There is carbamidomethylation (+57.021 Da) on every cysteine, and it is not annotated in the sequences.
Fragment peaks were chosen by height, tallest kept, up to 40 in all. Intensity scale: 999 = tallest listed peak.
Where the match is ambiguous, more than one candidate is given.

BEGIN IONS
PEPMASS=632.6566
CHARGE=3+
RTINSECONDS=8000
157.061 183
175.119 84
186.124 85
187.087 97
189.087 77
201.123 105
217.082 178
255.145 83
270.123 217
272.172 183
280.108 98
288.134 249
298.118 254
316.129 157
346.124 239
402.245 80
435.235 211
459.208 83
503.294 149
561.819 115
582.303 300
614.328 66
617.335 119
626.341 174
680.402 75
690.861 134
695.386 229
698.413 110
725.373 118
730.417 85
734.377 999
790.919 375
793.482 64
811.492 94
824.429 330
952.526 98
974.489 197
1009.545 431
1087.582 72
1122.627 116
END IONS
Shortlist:
1) EWISEELGKELFYPR, probability 99%
Mods: none
Elemental formula: C89H130N20O26
Precursor mass error: +0.8 ppm
Matched intensity: 78%
Backbone bonds with an ion: 13 of 14
Source protein: Reverse gyrase 1 (rgy1, O67037)
Species: Aquifex aeolicus
Precursor neutral mass: 1894.948 Da
Order not shown by the fragments: E1-W2
What each peak is:
734.377  y12++
1009.545  y8
790.919  y13++
824.429  y6
582.303  y4
298.118  b2-H2O
288.134  a2
346.124  int(SEE)
695.386  y5
435.235  y3
272.172  y2
217.082  int(SE)
626.341  y10++
316.129  b2
690.861  y11++
617.335  y10-H2O++
725.373  y12-H2O++
1122.627  y9
561.819  y9++
201.123  int(IS)
952.526  y7
186.124  int(GK)
175.119  y1
255.145  y2-NH3
459.208  int(ISEE)
189.087  int(SE-CO)
Likely co-fragmented peptide: EKDVLLIIDEVQTGIGR (3+), giving y4 402.245, y5 503.294, b6 698.413, y7 730.417, b7 811.492, y9 974.489

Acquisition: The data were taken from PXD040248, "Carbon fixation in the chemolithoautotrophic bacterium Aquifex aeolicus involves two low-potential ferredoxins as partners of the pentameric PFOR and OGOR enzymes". Taxon: Aquifex aeolicus. The peptides come from proteins digested with trypsin. Data were collected with HCD fragmentation on Q Exactive.